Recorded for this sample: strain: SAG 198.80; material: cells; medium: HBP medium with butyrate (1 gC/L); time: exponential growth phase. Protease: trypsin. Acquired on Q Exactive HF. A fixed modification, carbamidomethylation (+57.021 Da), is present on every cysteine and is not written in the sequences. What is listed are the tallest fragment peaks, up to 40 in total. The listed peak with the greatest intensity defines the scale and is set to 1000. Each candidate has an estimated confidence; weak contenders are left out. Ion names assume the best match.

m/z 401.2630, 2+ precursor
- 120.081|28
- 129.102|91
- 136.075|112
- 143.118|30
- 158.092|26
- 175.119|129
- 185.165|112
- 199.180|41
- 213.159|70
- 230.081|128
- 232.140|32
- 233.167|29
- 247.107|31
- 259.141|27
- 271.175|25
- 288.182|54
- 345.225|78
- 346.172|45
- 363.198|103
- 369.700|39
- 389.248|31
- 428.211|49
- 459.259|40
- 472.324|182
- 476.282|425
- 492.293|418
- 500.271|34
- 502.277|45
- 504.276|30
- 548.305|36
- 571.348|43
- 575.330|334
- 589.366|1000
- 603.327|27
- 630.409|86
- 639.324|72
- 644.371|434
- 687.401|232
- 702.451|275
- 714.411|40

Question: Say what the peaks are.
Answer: y1-NH3 at 158.09, y1 at 175.12, a2 at 185.17, b2 at 213.16, y2-NH3 at 259.14, y3-NH3 at 346.17, y3 at 363.20, y4-NH3 at 459.26, y4 at 476.28, y5 at 589.37, y6 at 702.45

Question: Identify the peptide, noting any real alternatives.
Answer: VLILSTR
Probability: 98%
Alternatives: nothing close

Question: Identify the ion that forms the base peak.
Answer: m/z 589.366, ion y5, the last 5 residues (ILSTR), charge 1+.

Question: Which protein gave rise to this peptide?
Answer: Brix domain-containing protein (PPAR00522_LOCUS21075, A0A7S0VNY4, Polytomella parva), residues 41 to 47; number of other genes with the same peptide: 1.